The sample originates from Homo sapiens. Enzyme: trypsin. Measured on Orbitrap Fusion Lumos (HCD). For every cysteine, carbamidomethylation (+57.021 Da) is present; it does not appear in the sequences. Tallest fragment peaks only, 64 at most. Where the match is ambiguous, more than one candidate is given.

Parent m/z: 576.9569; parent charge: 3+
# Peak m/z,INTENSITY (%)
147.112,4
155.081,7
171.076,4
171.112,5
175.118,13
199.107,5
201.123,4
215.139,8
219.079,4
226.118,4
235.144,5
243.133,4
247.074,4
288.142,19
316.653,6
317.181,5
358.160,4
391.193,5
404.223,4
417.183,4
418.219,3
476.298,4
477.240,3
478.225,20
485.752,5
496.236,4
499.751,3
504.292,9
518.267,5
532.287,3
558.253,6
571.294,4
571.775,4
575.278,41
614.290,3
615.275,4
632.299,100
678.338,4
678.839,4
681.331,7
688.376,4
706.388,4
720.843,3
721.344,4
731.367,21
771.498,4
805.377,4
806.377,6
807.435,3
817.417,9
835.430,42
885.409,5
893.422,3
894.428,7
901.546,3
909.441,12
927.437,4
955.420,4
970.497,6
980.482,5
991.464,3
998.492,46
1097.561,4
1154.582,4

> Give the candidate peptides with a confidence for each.
#1 LGPHVTTEYVGPSSER, probability 99%

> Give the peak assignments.
GP internal at 155.081, b2 at 171.112, y1 at 175.118, VT internal at 201.123, y5^2 at 288.142, y6^2 at 316.653, y3 at 391.193, b8^2 at 418.219, a5 at 476.298, y4 at 478.225, b9^2 at 499.751, b5 at 504.292, y5-NH3 at 558.253, y5 at 575.278, y6-H2O at 614.290, y6-NH3 at 615.275, y6 at 632.299, b7-H2O at 688.376, b7 at 706.388, y7 at 731.367, a8 at 807.435, b8-H2O at 817.417, b8 at 835.430, y8 at 894.428, a9 at 970.497, b9-H2O at 980.482, b9 at 998.492, b10 at 1097.561, b11 at 1154.582

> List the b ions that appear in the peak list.
b2, b5, b7, b8, b9, b10 and b11.

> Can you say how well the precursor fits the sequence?
Theoretical m/z = 576.9566, thus error = +0.6 ppm.